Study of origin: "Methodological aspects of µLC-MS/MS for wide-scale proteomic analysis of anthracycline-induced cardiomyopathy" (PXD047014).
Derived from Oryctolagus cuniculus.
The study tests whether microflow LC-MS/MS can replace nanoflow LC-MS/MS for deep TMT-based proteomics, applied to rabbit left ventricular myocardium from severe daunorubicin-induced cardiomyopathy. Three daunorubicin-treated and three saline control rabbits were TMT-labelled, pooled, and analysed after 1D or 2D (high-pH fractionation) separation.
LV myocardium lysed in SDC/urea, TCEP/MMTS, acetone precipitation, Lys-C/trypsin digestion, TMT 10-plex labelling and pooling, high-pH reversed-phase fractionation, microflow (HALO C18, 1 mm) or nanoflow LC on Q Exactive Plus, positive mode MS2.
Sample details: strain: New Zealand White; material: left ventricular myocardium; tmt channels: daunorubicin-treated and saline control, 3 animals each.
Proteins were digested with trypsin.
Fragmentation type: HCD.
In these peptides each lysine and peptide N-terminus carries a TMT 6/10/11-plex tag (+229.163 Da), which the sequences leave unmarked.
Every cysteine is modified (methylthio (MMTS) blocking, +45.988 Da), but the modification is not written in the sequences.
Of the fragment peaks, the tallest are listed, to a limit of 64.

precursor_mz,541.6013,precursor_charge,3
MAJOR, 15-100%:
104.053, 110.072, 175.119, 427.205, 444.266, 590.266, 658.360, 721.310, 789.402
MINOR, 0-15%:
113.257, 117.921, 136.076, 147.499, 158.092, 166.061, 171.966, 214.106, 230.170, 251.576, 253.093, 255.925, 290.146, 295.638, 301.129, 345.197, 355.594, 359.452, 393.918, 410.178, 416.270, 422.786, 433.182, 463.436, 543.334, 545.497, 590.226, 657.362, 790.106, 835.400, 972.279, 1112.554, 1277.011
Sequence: DVVDMLMYHDR
Posterior probability: 99%
Modified residues: only the fixed ones
Calculated mass: 1621.7795 Da
Mass error: +1.6 ppm
Share of listed intensity explained: 80%
Bonds covered: 10 of 10
Protein: Alpha-1,4 glucan phosphorylase (PYGB, G1SIB9)
Protein positions: 749-759
Species: Oryctolagus cuniculus
Observed mass: 1621.782 Da
Peak annotations: 658.360 is b4; 104.053 is imm M; 175.119 is y1; 110.072 is imm H; 590.266 is y4; 721.310 is y5; 789.402 is b5; 444.266 is b2; 427.205 is y3; 136.076 is imm Y; 416.270 is a2; 345.197 is b1; 301.129 is int. YH; 410.178 is y3-17; 214.106 is y3(2+); 253.093 is int. HD; 290.146 is y2; 543.334 is b3; 230.170 is intact tag; 158.092 is y1-17; 295.638 is y4(2+)